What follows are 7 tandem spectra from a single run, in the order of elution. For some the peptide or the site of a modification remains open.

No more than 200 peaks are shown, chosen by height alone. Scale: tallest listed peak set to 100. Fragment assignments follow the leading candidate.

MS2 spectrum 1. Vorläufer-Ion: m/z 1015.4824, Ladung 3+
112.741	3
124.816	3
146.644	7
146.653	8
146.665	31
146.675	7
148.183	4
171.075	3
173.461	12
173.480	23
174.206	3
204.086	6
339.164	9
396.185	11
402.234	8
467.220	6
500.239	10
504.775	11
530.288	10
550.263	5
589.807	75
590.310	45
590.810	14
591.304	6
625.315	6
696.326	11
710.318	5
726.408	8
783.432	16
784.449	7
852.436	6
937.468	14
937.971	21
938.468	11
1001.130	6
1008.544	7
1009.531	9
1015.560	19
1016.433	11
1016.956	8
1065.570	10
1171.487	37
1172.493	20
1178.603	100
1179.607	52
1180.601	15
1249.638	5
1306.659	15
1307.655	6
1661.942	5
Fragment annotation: 402.234 [y4] | 530.288 [y6 +GA] | 726.408 [y8 +PV] | 783.432 [y9 +G] | 1008.544 [y11 +PQ] | 504.775 [y11^2+] | 1065.570 [y12 +G] | 1178.603 [y13 +P[+15.9949]] | 589.807 [y13^2+] | 1249.638 [y14 +A] | 625.315 [y14^2+] | 1306.659 [y15 +G] | 852.436 [y20^2+] | 937.468 [y22^2+ +P[+15.9949]G] | 1171.487 [b14] | 171.075 [P[+15.9949]G internal] | 339.164 [AP[+15.9949]GP internal] | 396.185 [P[+15.9949]GPQ internal] | 467.220 [P[+15.9949]GPAGA internal] | 590.310 [y13^2+ isotope] | 590.810 [y13^2+ 2nd isotope] | 937.971 [y22^2+ isotope] | 938.468 [y22^2+ 2nd isotope] | 1172.493 [b14 isotope] | 1179.607 [y13 isotope] | 1180.601 [y13 2nd isotope] | 1307.655 [y15 isotope]
Peptide call: GEAGDNGAKGDAGAP[+15.9949]GPAGATGAP[+15.9949]GPQGPVGATGPK (0.40); alternatively something unlisted (0.60)
Neutral mass: 3043.425 Da

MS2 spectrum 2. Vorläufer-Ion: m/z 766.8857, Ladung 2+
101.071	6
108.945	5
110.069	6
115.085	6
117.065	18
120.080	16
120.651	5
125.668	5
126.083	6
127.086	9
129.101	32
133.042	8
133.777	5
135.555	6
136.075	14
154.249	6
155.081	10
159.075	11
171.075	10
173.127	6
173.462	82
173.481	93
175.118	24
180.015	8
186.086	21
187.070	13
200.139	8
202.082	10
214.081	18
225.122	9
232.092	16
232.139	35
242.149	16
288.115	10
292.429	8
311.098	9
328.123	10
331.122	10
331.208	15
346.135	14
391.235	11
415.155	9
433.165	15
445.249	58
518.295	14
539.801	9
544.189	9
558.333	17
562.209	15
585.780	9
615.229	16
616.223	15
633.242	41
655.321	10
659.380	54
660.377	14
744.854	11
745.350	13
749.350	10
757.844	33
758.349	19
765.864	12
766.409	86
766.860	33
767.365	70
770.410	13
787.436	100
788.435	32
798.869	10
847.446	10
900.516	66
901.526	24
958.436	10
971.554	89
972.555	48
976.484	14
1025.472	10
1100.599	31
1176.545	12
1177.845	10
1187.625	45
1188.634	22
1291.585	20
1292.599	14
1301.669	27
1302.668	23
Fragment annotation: 175.118 [y1 +R] | 232.139 [y2 +G] | 331.208 [y3 +V] | 445.249 [y4 +N] | 558.333 [y5 +I] | 659.380 [y6 +T] | 787.436 [y7 +Q] | 900.516 [y8 +I] | 971.554 [y9 +A] | 1100.599 [y10 +E] | 1187.625 [y11 +S] | 1301.669 [y12 +N] | 232.092 [b2 +[+57.0215]-SS] | 346.135 [b3 +N] | 433.165 [b4 +S] | 562.209 [b5 +E] | 633.242 [b6 +A] | 770.410 [y7-NH3] | 214.081 [b2-H2O] | 328.123 [b3-H2O] | 415.155 [b4-H2O] | 544.189 [b5-H2O] | 615.229 [b6-H2O] | 616.223 [b6-NH3] | 117.065 [a1] | 202.082 [SN internal] | 242.149 [IQ internal] | 288.115 [SEA internal] | 331.122 [NSE internal] | 101.071 [Imm-Q] | 660.377 [y6 isotope] | 788.435 [y7 isotope] | 901.526 [y8 isotope] | 972.555 [y9 isotope] | 1188.634 [y11 isotope] | 1302.668 [y12 isotope]
Peptide call: [+57.0215]-SSNSEAIQTINVGR (0.70); alternatively something unlisted (0.30)
Neutral mass: 1531.757 Da

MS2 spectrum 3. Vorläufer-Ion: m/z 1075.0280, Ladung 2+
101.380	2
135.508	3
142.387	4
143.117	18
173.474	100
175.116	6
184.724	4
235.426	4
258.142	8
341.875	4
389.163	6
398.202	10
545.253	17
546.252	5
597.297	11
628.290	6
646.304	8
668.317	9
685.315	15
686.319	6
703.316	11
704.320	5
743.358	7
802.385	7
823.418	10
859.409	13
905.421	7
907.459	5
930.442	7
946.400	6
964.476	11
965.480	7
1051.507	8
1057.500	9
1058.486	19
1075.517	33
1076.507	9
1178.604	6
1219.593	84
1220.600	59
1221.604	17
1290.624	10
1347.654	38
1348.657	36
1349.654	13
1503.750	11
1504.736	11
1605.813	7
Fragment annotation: 175.116 [y1 +R] | 597.297 [y5] | 907.459 [y9] | 964.476 [y10 +G] | 1051.507 [y11 +S] | 1219.593 [y13 +PA] | 1290.624 [y14 +A] | 1347.654 [y15 +G] | 1503.750 [y17 +GV] | 258.142 [b2 +[+57.0215]-LS] | 545.253 [b5 +SAE] | 646.304 [b6 +T] | 703.316 [b7 +G] | 802.385 [b8 +V] | 859.409 [b9 +G] | 930.442 [b10 +A] | 743.358 [y17-H2O^2+] | 398.202 [b4-H2O] | 628.290 [b6-H2O] | 685.315 [b7-H2O] | 143.117 [a1] | 389.163 [SAET internal] | 546.252 [b5 isotope] | 686.319 [b7-H2O isotope] | 704.320 [b7 isotope] | 965.480 [y10 isotope] | 1220.600 [y13 isotope] | 1221.604 [y13 2nd isotope] | 1348.657 [y15 isotope] | 1349.654 [y15 2nd isotope]
Peptide call: [+57.0215]-LSSAETGVGAPASGPAAAGTYTR (0.70); alternatively something unlisted (0.30)
Neutral mass: 2148.041 Da

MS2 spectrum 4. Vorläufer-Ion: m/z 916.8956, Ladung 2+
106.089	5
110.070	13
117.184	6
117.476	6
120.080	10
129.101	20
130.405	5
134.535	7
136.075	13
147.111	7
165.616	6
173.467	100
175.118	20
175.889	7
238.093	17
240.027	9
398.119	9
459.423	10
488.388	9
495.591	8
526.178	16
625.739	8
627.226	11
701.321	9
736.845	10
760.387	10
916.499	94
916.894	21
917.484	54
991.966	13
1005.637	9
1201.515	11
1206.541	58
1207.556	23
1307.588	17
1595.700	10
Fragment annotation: 175.118 [y1 +R] | 1206.541 [y10] | 1307.588 [y11 +T] | 1595.700 [y13 +C[+57.0215]Q] | 238.093 [b2 +[+43.0058]-GH] | 398.119 [b3 +C[+57.0215]] | 526.178 [b4 +Q] | 627.226 [b5 +T] | 110.070 [Imm-H] | 136.075 [Imm-Y]
Peptide call: [+43.0058]-GHC[+57.0215]QTPGEYWLGNDR (0.35); alternatively something unlisted (0.65)
Neutral mass: 1831.777 Da

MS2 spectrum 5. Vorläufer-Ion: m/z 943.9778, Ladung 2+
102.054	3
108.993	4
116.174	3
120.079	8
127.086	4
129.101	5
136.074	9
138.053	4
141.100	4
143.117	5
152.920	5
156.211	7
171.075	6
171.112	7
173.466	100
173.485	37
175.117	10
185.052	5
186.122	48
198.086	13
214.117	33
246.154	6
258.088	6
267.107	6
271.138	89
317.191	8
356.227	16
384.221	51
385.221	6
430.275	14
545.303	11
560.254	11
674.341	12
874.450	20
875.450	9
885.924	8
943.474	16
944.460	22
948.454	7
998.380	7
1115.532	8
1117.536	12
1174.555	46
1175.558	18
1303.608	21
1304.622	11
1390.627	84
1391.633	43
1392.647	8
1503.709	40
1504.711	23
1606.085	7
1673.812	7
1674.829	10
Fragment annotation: 175.117 [y1 +R] | 246.154 [y2 +A] | 317.191 [y3 +A] | 430.275 [y4 +I] | 545.303 [y5 +D] | 674.341 [y6 +E] | 874.450 [y8 +TV] | 1117.536 [y10 +NE] | 1174.555 [y11 +G] | 1303.608 [y12 +E] | 1390.627 [y13 +S] | 1503.709 [y14 +I] | 1673.812 [y16 +GI] | 214.117 [b2 +[+57.0215]-GV] | 271.138 [b3 +G] | 384.221 [b4 +I] | 186.122 [a2] | 356.227 [a4] | 143.117 [GI-CO internal] | 171.112 [GI internal] | 102.054 [Imm-E] | 385.221 [b4 isotope] | 875.450 [y8 isotope] | 1175.558 [y11 isotope] | 1304.622 [y12 isotope] | 1391.633 [y13 isotope] | 1392.647 [y13 2nd isotope] | 1504.711 [y14 isotope]
Peptide call: [+57.0215]-GVGIISEGNETVEDIAAR (0.70); alternatively something unlisted (0.30)
Neutral mass: 1885.941 Da

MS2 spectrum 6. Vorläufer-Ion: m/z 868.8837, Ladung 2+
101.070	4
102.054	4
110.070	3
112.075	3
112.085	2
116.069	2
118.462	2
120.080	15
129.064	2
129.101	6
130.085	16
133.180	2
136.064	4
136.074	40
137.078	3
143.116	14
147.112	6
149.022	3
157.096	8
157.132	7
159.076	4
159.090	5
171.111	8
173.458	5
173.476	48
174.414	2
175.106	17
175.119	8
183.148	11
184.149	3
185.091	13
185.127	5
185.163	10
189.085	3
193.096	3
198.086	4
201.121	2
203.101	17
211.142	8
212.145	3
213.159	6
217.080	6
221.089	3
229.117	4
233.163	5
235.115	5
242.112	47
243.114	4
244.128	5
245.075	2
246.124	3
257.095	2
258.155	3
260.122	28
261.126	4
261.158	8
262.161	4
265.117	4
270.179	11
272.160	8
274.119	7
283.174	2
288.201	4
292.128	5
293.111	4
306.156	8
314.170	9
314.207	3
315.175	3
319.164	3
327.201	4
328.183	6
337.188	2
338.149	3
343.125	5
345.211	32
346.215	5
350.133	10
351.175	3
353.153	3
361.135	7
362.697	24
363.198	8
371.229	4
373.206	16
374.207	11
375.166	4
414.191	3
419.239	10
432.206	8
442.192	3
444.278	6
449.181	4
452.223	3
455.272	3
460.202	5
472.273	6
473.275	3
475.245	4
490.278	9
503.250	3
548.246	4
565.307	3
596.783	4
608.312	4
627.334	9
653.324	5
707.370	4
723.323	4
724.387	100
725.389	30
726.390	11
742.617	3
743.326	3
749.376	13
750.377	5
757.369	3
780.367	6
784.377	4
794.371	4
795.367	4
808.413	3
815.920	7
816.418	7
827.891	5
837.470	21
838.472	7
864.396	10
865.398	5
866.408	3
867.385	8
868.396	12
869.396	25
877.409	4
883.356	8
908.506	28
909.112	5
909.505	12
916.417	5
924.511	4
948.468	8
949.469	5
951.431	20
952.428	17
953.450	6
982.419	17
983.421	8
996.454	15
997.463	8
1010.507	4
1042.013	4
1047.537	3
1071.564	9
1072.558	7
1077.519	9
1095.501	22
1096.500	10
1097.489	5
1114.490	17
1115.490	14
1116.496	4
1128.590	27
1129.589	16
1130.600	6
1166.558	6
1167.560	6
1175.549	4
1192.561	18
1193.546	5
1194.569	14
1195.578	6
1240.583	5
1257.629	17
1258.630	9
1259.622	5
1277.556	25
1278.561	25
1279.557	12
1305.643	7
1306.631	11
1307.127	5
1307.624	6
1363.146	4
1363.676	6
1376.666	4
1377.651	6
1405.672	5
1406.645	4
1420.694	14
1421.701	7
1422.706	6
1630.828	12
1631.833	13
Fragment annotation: 175.119 [y1 +R] | 288.201 [y2 +I] | 749.376 [y6] | 864.396 [y7 +N[+0.9840]] | 951.431 [y8 +S] | 1114.490 [y9 +Y] | 1277.556 [y10 +Y] | 217.080 [b2 +TD] | 361.135 [b4 +SG] | 460.202 [b5 +V] | 1097.489 [y9-NH3] | 343.125 [b4-H2O] | 442.192 [b5-H2O] | 189.085 [a2] | 432.206 [a5] | 136.074 [Imm-Y] | 159.090 [Imm-W] | 137.078 [Imm-Y isotope] | 750.377 [y6 isotope] | 865.398 [y7 isotope] | 866.408 [y7 2nd isotope] | 952.428 [y8 isotope] | 1115.490 [y9 isotope] | 1116.496 [y9 2nd isotope] | 1278.561 [y10 isotope] | 1279.557 [y10 2nd isotope]
Peptide call: TDSGVYYSN[+0.9840]GMSWIR (0.90)
Modifications: deamidation on N9
Monoisotopic mass: 1735.7512 Da
Neutral mass: 1735.753 Da
Residues the ladder does not order: T1-D2, S3-G4, G10-W13

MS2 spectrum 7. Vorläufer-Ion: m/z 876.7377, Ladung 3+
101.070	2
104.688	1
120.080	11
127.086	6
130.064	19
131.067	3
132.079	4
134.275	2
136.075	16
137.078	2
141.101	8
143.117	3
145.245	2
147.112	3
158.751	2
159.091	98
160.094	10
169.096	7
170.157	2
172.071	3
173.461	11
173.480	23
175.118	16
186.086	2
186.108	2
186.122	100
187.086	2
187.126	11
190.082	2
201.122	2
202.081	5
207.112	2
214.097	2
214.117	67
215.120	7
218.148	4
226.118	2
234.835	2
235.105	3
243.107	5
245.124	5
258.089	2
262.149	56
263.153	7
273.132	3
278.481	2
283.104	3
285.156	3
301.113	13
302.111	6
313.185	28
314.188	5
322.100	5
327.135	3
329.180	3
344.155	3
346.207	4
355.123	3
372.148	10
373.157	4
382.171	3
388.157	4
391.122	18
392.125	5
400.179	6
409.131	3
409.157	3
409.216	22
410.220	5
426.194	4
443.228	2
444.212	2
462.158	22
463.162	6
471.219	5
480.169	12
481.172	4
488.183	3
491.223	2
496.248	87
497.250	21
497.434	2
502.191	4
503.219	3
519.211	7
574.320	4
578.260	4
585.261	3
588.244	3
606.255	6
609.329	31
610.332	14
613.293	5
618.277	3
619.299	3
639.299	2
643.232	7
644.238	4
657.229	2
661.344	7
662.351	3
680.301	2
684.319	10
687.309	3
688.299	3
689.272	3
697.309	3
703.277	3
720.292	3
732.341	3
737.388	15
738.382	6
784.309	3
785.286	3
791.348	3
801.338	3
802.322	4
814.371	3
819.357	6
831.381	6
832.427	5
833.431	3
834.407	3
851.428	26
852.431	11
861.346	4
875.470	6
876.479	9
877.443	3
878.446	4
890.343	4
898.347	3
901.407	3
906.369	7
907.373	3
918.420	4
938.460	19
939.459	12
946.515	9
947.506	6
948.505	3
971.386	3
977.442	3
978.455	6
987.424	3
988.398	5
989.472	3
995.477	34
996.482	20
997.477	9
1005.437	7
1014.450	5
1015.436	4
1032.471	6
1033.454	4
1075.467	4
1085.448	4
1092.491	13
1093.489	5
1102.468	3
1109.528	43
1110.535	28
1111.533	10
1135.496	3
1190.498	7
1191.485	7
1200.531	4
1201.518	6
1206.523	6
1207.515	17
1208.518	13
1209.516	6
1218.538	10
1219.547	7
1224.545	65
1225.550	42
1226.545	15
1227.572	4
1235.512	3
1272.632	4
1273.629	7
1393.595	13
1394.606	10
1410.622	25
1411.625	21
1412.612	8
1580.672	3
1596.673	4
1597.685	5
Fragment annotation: 175.118 [y1 +R] | 262.149 [y2 +S] | 409.216 [y3 +F] | 496.248 [y4 +S] | 609.329 [y5 +I] | 737.388 [y6 +Q] | 851.428 [y7 +N] | 938.460 [y8 +S] | 995.477 [y9 +G] | 1109.528 [y10 +N] | 1224.545 [y11 +D] | 1410.622 [y12 +W] | 214.117 [b2 +NV] | 313.185 [b3 +V] | 613.293 [b6 +N[+0.9840]GQ] | 684.319 [b7 +A] | 831.381 [b8 +F] | 918.420 [b9 +S] | 1032.471 [b10 +N] | 1218.538 [b11 +W] | 245.124 [y2-NH3] | 834.407 [y7-NH3] | 978.455 [y9-NH3] | 1092.491 [y10-NH3] | 1206.523 [y11-H2O] | 1207.515 [y11-NH3] | 1393.595 [y12-NH3] | 697.309 [y12-NH3^2+] | 814.371 [b8-NH3] | 901.407 [b9-NH3] | 1014.450 [b10-H2O] | 1015.436 [b10-NH3] | 1200.531 [b11-H2O] | 1201.518 [b11-NH3] | 186.122 [a2] | 172.071 [NG internal] | 186.086 [GQ internal] | 201.122 [IS internal] | 202.081 [SN internal] | 207.112 [FS-CO internal] | 235.105 [FS internal] | 243.107 [NQ internal] | 301.113 [N[+0.9840]GQ internal] | 302.111 [WD internal] | 329.180 [QIS internal] | 372.148 [N[+0.9840]GQA internal] | 388.157 [SNW internal] | 400.179 [VN[+0.9840]GQ internal] | 101.070 [Imm-Q] | 120.080 [Imm-F] | 159.091 [Imm-W] | 160.094 [Imm-W isotope] | 187.126 [a2 isotope] | 215.120 [b2 isotope] | 263.153 [y2 isotope] | 314.188 [b3 isotope] | 410.220 [y3 isotope] | 497.250 [y4 isotope] | 610.332 [y5 isotope] | 852.431 [y7 isotope] | 939.459 [y8 isotope] | 996.482 [y9 isotope] | 997.477 [y9 2nd isotope] | 1093.489 [y10-NH3 isotope] | 1110.535 [y10 isotope] | 1111.533 [y10 2nd isotope] | 1208.518 [y11-NH3 isotope] | 1209.516 [y11-NH3 2nd isotope] | 1219.547 [b11 isotope] | 1225.550 [y11 isotope] | 1226.545 [y11 2nd isotope] | 1394.606 [y12-NH3 isotope] | 1411.625 [y12 isotope]
Peptide call: NVVN[+0.9840]GQAFSNWWDNGSNQISFSR (0.95)
Modifications: deamidation on N4
Monoisotopic mass: 2627.1789 Da
Neutral mass: 2627.191 Da
Residues the ladder does not order: N1-V2, N4-Q6

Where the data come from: Taxonomy: Labeo rohita. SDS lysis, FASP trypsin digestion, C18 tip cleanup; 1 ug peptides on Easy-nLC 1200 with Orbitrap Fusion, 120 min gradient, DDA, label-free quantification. Conditions of this sample: material: intestine tissue; treatment: vehicle (PBS injection); time: 48 hours post infection. enzyme=trypsin. Peptides were fragmented with HCD and the spectra were recorded on Orbitrap Fusion.